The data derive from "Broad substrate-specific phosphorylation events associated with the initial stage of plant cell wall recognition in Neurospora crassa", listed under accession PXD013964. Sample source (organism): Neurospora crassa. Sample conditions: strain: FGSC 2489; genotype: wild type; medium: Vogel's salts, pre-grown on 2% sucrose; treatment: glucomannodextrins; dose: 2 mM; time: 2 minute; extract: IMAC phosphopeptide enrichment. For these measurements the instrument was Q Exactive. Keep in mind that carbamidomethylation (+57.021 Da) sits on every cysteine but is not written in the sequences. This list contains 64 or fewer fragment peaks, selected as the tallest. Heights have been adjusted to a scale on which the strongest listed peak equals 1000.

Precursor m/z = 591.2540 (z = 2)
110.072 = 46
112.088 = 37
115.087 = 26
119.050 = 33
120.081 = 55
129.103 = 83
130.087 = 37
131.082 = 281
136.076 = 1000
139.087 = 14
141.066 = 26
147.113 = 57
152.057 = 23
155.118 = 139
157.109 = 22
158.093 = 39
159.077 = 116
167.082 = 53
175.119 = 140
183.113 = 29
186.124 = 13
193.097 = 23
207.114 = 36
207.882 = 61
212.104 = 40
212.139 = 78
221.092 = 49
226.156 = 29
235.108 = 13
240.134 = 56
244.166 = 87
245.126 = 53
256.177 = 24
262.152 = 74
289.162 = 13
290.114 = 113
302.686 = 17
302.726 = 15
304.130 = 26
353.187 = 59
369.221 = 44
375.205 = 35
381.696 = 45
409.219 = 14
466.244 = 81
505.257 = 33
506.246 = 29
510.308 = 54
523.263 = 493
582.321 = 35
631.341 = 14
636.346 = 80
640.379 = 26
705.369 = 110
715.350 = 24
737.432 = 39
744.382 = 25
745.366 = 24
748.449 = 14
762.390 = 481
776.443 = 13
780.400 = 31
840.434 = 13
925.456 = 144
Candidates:
  SAYGS(ph)IGGFSR, 0.99
Calculated mass: 1180.4914 Da
Precursor mass error: +1.7 ppm
Bonds covered: 7 of 10
Peak labels:
112.088  imm. R-NH3
120.081  imm. F
131.082  a2
136.076  imm. Y
141.066  b2-H2O
157.109  y1-H2O
158.093  y1-NH3
159.077  b2
175.119  y1
193.097  internal YG-CO
207.114  internal AY-CO
221.092  internal YG
235.108  internal AY
245.126  y2-NH3
262.152  y2
304.130  b3-H2O
353.187  y7-H3PO4 2+
375.205  internal IGGF
381.696  y8-H3PO4 2+
409.219  y3
466.244  y4
505.257  y5-H2O
506.246  y5-NH3
523.263  y5
636.346  y6
705.369  y7-H3PO4
762.390  y8-H3PO4
925.456  y9-H3PO4